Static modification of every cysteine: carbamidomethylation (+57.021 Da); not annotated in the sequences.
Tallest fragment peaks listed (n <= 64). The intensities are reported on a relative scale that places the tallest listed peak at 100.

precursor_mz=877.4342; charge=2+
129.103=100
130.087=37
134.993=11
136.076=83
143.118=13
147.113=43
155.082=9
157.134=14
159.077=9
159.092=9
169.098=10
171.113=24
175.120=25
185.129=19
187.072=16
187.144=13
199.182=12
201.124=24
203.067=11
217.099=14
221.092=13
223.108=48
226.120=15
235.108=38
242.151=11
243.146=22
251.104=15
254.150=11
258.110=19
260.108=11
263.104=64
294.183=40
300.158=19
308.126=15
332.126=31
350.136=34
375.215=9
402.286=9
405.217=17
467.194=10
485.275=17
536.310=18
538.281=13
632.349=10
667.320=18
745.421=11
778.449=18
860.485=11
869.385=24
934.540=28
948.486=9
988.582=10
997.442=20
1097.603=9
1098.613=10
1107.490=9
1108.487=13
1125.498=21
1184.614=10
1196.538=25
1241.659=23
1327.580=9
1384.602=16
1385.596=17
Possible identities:
* FDSYGSYGVNKLEFK	90%
Modified residues: none; Molecular formula: C82H116N18O25; Calculated mass: 1752.8359 Da; Mass error: +10.2 ppm; Intensity explained: 48%; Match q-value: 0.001; Order not shown by the fragments: F1-D2, G5-S6, G8-V9, N10-K11, L12-E13
Ions assigned:
  129.103 y1-H2O
  130.087 y1-NH3
  136.076 imm. Y
  147.113 y1
  235.108 a2
  263.104 b2
  294.183 y2
  308.126 internal-SYG
  332.126 b3-H2O
  350.136 b3
  405.217 y3-H2O
  485.275 internal-NKLE
  536.310 y4
  778.449 y6
  860.485 y7-NH3
  934.540 y8
  1097.603 y9
  1098.613 y9 M+1
  1241.659 y11

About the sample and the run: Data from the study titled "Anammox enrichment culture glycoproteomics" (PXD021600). The study covers Candidatus Kuenenia stuttgartensis and Candidatus Brocadia sapporoensis. Proteins were subjected to digestion with trypsin. These are HCD spectra acquired on Q Exactive.